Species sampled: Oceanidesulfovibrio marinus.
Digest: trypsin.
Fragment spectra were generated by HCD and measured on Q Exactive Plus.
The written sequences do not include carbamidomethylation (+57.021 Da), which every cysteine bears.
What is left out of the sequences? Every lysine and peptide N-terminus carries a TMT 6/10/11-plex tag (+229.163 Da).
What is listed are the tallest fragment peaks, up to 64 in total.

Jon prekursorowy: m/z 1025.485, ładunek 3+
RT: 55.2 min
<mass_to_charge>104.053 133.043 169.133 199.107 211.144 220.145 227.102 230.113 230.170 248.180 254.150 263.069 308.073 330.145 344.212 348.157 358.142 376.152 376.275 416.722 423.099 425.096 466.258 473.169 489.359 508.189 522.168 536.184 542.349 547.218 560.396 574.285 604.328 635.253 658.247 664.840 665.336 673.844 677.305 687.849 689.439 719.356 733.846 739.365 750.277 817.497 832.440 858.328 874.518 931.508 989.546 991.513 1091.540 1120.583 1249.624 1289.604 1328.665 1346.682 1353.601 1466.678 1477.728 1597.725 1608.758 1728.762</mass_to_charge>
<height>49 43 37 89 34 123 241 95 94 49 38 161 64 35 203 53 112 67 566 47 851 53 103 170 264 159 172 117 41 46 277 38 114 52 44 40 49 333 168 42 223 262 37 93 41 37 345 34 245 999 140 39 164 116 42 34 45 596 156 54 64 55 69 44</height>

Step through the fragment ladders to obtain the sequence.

Given a precursor m/z of 1025.485 and a charge of 3+, the neutral mass equals 3073.433 Da.

Beginning at water plus a proton (19.018), read the y ions from the C-terminus:
y1 376.275: +357.257 = K(+229.16)
y2 489.359: +113.084 = L/I
y3 560.396: +71.037 = A
y4 689.439: +129.043 = E
y5 817.497: +128.058 = Q
y6 874.518: +57.021 = G
y7 989.546: +115.028 = D
y8 1120.583: +131.037 = M
y9 1249.624: +129.041 = E
y10 1346.682: +97.058 = P
y11 1477.728: +131.046 = M
y12 1608.758: +131.030 = M
Remainder from the last y ion to MH+: 1465.68 = a gap, left open

b ions, from the N-terminus, starting at a proton (1.007):
b1 344.212: +343.205 = N with the terminal +229.16
b3 604.328: +260.116 = tentatively L/I + M(+15.99), or P + Y, order unknown
b4 719.356: +115.028 = D
b5 832.440: +113.084 = L/I
b6 931.508: +99.068 = V
b7 1091.540: +160.032 = C(+57.02)
b9 1353.601: +262.061 = tentatively D + M(+15.99), or M + M, order unknown
b10 1466.678: +113.077 = L/I
b11 1597.725: +131.047 = M
b12 1728.762: +131.037 = M

These steps get as far as N{260.116}DLVC{262.061}LMMPEMDGQEALK, leaving the gaps open. L is written for L/I.

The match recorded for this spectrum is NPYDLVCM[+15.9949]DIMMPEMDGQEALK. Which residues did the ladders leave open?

The gap of 260.116 is PY, calculated 260.116.
The gap of 262.061 is M[+15.9949]D, calculated 262.062.
Peptide mass: 3073.434 Da (calculated).

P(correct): 99%
Fragment assignments: 104.053 (Imm-M); 133.043 (Imm-C(cam)); 199.107 (internal PE-CO); 227.102 (internal PE); 230.170 (intact tag); 263.069 (internal M[+15.9949]D); 308.073 (internal CM[+15.9949]); 344.212 (b1); 358.142 (internal MPE); 376.152 (internal PYD); 376.275 (y1); 423.099 (internal CM[+15.9949]D); 473.169 (internal PEMD); 489.359 (y2); 522.168 (internal VCM[+15.9949]D); 536.184 (internal CM[+15.9949]DI); 560.396 (y3); 604.328 (b3); 658.247 (internal PEMDGQ); 664.840 (y10-H2O 2+); 665.336 (y10-NH3 2+); 673.844 (y10 2+); 689.439 (y4); 719.356 (b4); 739.365 (y11 2+); 817.497 (y5); 832.440 (b5); 874.518 (y6); 931.508 (b6); 989.546 (y7); 1091.540 (b7); 1120.583 (y8); 1249.624 (y9); 1289.604 (b9-CH4SO); 1328.665 (y10-H2O); 1346.682 (y10); 1353.601 (b9); 1466.678 (b10); 1477.728 (y11); 1597.725 (b11); 1608.758 (y12); 1728.762 (b12)